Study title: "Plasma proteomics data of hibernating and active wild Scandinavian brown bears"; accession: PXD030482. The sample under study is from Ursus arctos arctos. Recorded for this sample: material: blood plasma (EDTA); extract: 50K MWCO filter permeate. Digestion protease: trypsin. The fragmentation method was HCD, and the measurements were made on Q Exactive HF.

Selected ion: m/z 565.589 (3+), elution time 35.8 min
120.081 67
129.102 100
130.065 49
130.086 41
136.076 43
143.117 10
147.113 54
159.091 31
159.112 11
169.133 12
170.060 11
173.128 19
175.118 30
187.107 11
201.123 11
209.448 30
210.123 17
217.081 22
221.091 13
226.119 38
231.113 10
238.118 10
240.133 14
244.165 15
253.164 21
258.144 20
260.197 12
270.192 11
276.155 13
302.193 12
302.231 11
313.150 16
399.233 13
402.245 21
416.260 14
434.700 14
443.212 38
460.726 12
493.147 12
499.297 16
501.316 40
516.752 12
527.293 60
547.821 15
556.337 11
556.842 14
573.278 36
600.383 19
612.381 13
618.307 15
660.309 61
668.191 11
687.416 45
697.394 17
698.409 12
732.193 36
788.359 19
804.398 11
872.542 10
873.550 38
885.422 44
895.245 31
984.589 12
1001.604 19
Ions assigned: 175.118: y1 +R; 402.245: y3 +LN; 501.316: y4 +V; 600.383: y5 +V; 687.416: y6 +S; 732.193: b6; 895.245: b7 +Y; 668.191: b6-CH4SO; 136.076: imm Y
First choice: M(ox)SC(cam)AEDYLSVVLNR plus a sodium ion in place of a proton (+21.982 Da), site not determined (prob. 90%)